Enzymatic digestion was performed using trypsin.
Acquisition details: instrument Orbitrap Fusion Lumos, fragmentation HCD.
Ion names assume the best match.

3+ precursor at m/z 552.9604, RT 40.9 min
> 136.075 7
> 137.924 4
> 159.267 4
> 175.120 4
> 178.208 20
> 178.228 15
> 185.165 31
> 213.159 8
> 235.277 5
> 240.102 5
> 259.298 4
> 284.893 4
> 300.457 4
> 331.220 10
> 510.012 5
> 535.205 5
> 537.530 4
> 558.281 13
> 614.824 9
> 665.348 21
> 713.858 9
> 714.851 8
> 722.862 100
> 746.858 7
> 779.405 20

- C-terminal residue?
  Arginine, written R.

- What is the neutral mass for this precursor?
  1655.859 Da, from (m/z − 1.00728) × 3.

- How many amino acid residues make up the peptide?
  Residue count: 13.

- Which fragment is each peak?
  y1 175.120, y2 331.220, y8^2+ 558.281, y9^2+ 614.824, y10^2+ 665.348, y11^2+ 722.862, y12^2+ 779.405, b2 213.159, y11-H2O^2+ 713.858, a2 185.165

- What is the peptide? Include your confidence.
  * VIDTIK[GG]TNPDDRR - 0.99

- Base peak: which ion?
  m/z 722.862 is due to y11^2+, that is, the last 11 residues (DTIKTNPDDRR), charge 2+.